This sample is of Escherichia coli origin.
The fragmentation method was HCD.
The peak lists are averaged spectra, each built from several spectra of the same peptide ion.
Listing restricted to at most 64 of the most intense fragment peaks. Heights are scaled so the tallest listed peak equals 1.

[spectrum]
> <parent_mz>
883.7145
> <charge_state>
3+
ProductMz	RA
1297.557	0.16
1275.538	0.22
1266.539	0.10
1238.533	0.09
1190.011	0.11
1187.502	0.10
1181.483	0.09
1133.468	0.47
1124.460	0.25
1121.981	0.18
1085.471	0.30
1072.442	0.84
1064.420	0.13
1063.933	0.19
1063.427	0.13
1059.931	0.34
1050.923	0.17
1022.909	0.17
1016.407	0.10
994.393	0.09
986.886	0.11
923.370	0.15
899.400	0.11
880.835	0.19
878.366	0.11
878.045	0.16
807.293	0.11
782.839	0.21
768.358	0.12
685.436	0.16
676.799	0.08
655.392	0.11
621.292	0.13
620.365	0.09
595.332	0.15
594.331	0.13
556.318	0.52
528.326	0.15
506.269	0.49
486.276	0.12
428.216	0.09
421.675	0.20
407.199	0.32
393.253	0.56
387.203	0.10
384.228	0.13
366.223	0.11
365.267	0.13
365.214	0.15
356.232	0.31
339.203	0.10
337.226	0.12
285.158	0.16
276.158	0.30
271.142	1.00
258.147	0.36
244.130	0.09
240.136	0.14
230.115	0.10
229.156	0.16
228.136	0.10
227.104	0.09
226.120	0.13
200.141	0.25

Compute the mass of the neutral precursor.
Neutral mass: 2648.122 Da; formula: (m/z − 1.00728) × 3.

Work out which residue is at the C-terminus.
Residue: lysine (K).

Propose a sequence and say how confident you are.
VGNLFSADLFYSPDGEMFDVMEK, carrying a potassium ion in place of a proton (+37.956 Da) at an undetermined site
ID confidence: confident

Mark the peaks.
276.158: y2+
407.199: y3+
506.269: y4+
621.292: y5+
768.358: y6+
899.400: y7+
1085.471: y9+
1297.557: y11+
1016.407: y17++
1059.931: y18++
1133.468: y19++
1190.011: y20++
1275.538: y22++
271.142: b3+
384.228: b4+
258.147: y2-H2O+
1050.923: y18-H2O++
1124.460: y19-H2O++
1181.483: y20-NH3++
1238.533: y21-NH3++
1266.539: y22-H2O++
356.232: a4+
878.045: precursor-NH3+++
200.141: int NL-CO
228.136: int NL
285.158: int GNL
878.366: precursor-NH3+++ isotope

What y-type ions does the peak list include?
y2, y3, y4, y5, y6, y7, y9, y11, y17, y18, y19, y20 and y22.

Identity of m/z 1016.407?
The m/z 1016.407 peak is y17++, meaning the last 17 residues (ADLFYSPDGEMFDVMEK), charge 2+.